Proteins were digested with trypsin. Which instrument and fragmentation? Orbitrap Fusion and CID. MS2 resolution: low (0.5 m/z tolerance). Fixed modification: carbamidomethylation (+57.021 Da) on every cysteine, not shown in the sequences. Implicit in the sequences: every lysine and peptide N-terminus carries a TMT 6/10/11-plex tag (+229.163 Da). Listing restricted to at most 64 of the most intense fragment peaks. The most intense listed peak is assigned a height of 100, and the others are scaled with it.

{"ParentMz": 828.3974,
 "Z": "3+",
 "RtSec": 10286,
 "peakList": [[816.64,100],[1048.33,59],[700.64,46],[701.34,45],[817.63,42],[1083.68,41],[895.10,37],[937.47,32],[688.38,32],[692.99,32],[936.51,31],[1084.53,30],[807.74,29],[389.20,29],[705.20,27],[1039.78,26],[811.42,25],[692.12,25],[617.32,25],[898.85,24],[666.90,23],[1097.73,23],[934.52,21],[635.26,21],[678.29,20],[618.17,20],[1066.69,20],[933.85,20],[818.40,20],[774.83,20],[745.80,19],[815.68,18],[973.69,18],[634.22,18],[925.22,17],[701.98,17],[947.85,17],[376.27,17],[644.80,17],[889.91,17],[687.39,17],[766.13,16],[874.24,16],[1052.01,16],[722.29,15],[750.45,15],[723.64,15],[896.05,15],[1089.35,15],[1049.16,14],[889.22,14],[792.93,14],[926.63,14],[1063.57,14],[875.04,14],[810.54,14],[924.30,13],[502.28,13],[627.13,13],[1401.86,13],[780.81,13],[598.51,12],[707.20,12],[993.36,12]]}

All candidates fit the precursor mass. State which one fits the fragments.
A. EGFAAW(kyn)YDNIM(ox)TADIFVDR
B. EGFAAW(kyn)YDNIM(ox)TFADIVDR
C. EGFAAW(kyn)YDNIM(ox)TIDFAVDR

B

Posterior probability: 0.90
Peak labels:
1048.33  b16²⁺
700.64  b10²⁺
1083.68  y9
688.38  y6
936.51  y8
1084.53  y9 M+1
389.20  y3
617.32  y5
1097.73  b17²⁺
635.26  b9-H2O²⁺
933.85  b14²⁺
774.83  b11²⁺
644.80  b9²⁺
687.39  b5-H2O
502.28  y4